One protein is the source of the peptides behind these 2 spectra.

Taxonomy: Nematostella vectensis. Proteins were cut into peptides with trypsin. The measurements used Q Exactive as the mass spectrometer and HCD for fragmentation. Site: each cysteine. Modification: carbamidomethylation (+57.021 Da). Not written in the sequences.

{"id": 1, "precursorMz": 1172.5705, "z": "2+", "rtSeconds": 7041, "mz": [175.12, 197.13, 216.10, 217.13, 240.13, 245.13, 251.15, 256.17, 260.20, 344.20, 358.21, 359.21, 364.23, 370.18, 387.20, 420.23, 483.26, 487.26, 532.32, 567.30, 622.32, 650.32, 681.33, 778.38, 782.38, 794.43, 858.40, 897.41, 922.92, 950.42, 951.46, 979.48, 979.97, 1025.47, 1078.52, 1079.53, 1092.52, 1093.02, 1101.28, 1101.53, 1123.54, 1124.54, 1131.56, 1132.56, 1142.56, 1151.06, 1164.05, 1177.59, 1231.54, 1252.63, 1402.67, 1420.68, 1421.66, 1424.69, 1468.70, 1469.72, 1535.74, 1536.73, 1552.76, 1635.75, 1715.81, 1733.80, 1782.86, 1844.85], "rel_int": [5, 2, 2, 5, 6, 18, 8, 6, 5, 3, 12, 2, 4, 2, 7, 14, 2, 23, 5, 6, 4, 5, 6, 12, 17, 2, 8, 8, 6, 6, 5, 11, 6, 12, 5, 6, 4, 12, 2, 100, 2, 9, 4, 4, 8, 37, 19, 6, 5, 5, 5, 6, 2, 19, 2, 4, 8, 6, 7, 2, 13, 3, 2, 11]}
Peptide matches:
* (carb)-VPFIEYQGDKVQDTNFCIK (very likely)
Fragment assignments: 260.20 y2+ +IK | 420.23 y3+ +C | 567.30 y4+ +F | 681.33 y5+ +N | 782.38 y6+ +T | 897.41 y7+ +D | 1025.47 y8+ +Q | 1124.54 y9+ +V | 1252.63 y10+ +K | 1424.69 y12+ +GD | 1552.76 y13+ +Q | 1715.81 y14+ +Y | 858.40 y14++ | 1844.85 y15+ +E | 922.92 y15++ | 979.48 y16++ +I | 1101.53 y18++ +PF | 240.13 b2+ +(carb)-VP | 387.20 b3+ +F | 1535.74 y13-NH3+ | 1092.52 y18-H2O++ | 1093.02 y18-NH3++ | 359.21 a3+ | 1164.05 prec-NH3++ | 216.10 int TN | 217.13 int PF-CO | 245.13 int PF | 358.21 int PFI | 487.26 int PFIE | 650.32 int PFIEY | 778.38 int PFIEYQ

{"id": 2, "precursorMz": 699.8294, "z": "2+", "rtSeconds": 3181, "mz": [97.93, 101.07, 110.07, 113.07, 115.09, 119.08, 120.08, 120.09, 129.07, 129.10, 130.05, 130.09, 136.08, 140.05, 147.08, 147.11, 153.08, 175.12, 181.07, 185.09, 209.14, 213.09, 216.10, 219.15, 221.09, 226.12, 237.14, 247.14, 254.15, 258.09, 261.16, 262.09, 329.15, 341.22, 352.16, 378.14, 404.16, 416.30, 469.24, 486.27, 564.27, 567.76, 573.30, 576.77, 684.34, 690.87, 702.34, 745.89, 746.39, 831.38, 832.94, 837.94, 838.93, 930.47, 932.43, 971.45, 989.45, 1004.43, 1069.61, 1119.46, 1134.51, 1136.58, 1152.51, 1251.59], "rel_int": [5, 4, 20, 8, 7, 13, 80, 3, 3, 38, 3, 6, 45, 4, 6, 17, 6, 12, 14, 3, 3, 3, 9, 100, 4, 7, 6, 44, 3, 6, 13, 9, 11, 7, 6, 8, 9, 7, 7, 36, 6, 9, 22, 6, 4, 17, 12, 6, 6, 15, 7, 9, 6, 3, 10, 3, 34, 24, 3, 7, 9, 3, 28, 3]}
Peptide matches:
* FVYGTEESPQNK (near certain)
Fragment assignments: 147.11 y1+ +K | 261.16 y2+ +N | 486.27 y4+ +PQ | 573.30 y5+ +S | 702.34 y6+ +E | 831.38 y7+ +E | 932.43 y8+ +T | 989.45 y9+ +G | 1152.51 y10+ +Y | 1251.59 y11+ +V | 247.14 b2+ +FV | 129.10 y1-H2O+ | 130.09 y1-NH3+ | 469.24 y4-NH3+ | 684.34 y6-H2O+ | 971.45 y9-H2O+ | 1134.51 y10-H2O+ | 567.76 y10-H2O++ | 219.15 a2+ | 185.09 int SP | 221.09 int YG | 226.12 int PQ | 101.07 immonium Q | 120.08 immonium F | 136.08 immonium Y

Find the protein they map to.
Failed axon connections homolog (NEMVEDRAFT_v1g98829, A7RZI7).

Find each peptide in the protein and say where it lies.
VPFIEYQGDKVQDTNFCIK (48-66), FVYGTEESPQNK (195-206).

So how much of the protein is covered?
covered=31; length=230 residues; coverage=13%